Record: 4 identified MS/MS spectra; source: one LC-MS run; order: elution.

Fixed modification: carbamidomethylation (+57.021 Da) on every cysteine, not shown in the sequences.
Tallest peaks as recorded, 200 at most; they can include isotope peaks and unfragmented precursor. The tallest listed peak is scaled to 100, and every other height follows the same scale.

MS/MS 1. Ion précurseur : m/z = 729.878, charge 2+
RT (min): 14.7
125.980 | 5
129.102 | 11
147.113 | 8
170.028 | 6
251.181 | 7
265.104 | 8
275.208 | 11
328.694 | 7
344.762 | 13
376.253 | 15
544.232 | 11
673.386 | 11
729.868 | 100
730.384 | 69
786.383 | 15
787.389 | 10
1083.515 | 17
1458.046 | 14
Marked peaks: y1-18 129.102; y1 147.113; y2 275.208; y3 376.253; b4 544.232; y6 673.386; b6 786.383; b6+i 787.389; b9 1083.515
Candidate peptides: {"EREENKPAETKK": "90%"}
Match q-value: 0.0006; Taxon: Rattus norvegicus; Order not fixed by the main ion series: E1-E4, N5-K6, P7-E9

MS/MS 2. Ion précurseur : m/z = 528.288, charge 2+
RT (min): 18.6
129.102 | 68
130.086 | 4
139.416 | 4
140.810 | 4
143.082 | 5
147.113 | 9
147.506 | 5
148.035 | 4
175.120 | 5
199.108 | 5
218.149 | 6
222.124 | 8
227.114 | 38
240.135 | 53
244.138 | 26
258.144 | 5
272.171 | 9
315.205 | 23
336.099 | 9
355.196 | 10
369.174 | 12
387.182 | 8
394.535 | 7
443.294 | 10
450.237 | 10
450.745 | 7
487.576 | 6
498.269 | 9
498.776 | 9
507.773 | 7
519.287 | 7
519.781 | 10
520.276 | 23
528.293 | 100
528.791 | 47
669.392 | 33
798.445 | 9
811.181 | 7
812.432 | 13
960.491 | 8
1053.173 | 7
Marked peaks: y1-18 129.102; y1-17 130.086; y1 147.113; y2 218.149; b2-18 240.135; b2 258.144; y3 315.205; internal KEP 355.196; b3-18 369.174; b3 387.182; y4 443.294; precursor-18^2 519.287; precursor-17^2 519.781; y6 669.392; y7 798.445
Candidate peptides: {"EKEPEKPAK": "99%"}
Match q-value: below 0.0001; Taxon: Rattus norvegicus; Order not fixed by the main ion series: E1-K2, P4-E5

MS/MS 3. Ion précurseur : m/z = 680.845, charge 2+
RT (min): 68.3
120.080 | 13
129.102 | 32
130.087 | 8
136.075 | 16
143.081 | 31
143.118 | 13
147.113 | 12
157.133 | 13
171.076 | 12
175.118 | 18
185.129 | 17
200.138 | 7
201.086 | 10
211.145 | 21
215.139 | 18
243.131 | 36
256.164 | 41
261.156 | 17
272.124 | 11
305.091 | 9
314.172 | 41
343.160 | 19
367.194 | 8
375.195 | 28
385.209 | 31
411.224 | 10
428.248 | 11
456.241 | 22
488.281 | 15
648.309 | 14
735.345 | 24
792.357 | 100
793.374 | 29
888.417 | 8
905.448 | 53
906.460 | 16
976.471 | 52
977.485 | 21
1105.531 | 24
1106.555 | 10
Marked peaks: y1-18 129.102; y1-17 130.087; b2 143.081; y1 147.113; internal AL-28 157.133; internal AL 185.129; internal EA 201.086; internal LE-28 215.139; internal LE 243.131; b3 256.164; y2 261.156; internal GSC 305.091; internal ALE 314.172; b4-18 367.194; y3 375.195; b4 385.209; a5 428.248; b5 456.241; y4 488.281; y5 648.309; y6 735.345; y7 792.357; y8-17 888.417; y8 905.448; y9 976.471; y10 1105.531
Candidate peptides: {"AALEALGSCLNNK": "99%"}
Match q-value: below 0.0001; Taxon: Rattus norvegicus; Order not fixed by the main ion series: none

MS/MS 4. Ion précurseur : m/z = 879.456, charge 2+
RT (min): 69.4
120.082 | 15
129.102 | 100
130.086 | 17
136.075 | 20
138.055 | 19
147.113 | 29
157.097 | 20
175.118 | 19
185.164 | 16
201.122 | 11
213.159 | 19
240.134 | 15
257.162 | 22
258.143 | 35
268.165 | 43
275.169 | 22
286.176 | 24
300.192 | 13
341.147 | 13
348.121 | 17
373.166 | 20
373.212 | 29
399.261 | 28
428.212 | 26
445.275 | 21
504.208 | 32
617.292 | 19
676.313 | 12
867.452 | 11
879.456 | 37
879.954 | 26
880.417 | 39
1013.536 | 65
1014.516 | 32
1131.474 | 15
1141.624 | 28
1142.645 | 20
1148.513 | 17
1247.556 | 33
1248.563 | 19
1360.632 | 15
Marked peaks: a2 129.102; y1-17 130.086; y1 147.113; b2 157.097; internal VT 201.122; b3-18 240.134; b3 258.143; y2 275.169; internal TDM 348.121; b4 373.166; internal EGIQ 428.212; y4 445.275; b5 504.208; b6 617.292; precursor^2 879.456; precursor^2+i 879.954; y9 1013.536; y10 1141.624
Candidate peptides: {"GVTDMIKPDQVEGIQK": "99%"}
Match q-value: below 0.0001; Taxon: Rattus norvegicus; Order not fixed by the main ion series: G1-V2, P8-E12, G13-I14

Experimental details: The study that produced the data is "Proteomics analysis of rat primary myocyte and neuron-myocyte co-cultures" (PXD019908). Source organism: Rattus norvegicus. The study asks how sympathetic neurons affect cardiomyocyte network dynamics and conduction, using neonatal rat cardiomyocyte monocultures and sympathetic stellate neuron–cardiomyocyte co-cultures. Label-free proteomics compared co-cultures with myocyte monocultures. Only the co-culture runs are in this set. Digestion: trypsin. Instrument for these spectra: Q Exactive.